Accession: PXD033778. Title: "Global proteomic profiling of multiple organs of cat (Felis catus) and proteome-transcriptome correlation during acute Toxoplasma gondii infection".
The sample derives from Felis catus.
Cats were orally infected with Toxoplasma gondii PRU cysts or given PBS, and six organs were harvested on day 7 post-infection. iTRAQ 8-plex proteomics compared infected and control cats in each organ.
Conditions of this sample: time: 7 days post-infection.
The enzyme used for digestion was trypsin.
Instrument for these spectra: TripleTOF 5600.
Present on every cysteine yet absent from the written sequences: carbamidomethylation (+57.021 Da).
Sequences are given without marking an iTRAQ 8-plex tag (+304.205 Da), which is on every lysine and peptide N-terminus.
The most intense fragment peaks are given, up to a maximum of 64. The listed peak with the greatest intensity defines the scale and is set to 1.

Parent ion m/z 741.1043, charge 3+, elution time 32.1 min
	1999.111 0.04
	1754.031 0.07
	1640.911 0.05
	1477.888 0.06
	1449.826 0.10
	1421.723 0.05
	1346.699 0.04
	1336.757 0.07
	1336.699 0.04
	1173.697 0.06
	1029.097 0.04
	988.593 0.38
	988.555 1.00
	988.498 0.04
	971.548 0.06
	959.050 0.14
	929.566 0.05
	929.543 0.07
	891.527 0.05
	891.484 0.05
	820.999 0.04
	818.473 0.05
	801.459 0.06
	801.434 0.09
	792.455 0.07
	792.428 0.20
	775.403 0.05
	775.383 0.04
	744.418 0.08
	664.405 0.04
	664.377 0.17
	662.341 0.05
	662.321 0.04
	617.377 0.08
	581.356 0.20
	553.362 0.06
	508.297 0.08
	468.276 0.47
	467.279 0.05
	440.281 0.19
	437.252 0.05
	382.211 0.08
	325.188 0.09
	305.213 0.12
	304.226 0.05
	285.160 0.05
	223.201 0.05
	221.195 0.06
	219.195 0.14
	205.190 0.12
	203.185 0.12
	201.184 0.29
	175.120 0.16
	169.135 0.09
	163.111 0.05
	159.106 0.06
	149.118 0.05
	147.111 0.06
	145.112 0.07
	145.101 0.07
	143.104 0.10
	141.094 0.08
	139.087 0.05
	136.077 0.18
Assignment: YIYGKPVQGVAYVR (confidence 99%)
Modifications: only the fixed ones | Molecular formula: C91[13C]14H165N25[15N]2O25 | Precursor mass error: +1.4 ppm | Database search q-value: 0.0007 | Species: Felis catus | Order taken from the database: P6-V7, G9-V10, Y12-V13
Peak annotations:
136.077 → imm(Y)
175.120 → y1
305.213 → whole tag
325.188 → int PVQ
382.211 → int PVQG
437.252 → y3
440.281 → a1
468.276 → b1
508.297 → y4
553.362 → a2
581.356 → b2
617.377 → b5++
664.377 → y6
744.418 → b3
775.403 → y7-NH3
792.428 → y7
801.434 → b4
971.548 → y9-NH3
988.555 → y9
1477.888 → y11
1640.911 → y12
1754.031 → y13